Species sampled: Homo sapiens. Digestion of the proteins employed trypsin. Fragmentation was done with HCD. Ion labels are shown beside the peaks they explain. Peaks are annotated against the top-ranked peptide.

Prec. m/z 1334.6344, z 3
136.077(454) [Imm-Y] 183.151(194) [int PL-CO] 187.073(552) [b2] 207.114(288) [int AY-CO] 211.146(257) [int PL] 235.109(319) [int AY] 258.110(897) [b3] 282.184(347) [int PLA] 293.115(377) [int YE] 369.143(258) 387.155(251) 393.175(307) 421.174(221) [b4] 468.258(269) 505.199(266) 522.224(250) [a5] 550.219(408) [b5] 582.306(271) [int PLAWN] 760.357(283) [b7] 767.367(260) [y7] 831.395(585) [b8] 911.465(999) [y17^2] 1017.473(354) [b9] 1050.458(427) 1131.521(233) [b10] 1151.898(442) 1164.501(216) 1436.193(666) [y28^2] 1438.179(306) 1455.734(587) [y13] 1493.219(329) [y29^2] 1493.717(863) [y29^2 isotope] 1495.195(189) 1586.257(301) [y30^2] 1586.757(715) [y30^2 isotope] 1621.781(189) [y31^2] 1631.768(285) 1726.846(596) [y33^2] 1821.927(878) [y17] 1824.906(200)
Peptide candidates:
  GEAYEPLAWNPEESTGGPHSAPPTAPSPFLFSETTAMK [strong]
Modifications: none
Formula: C180H261N43O59S
Theoretical neutral mass: 4000.8465 Da
Precursor mass error: +8.7 ppm
Taxon: Homo sapiens
Precursor neutral mass: 4000.881 Da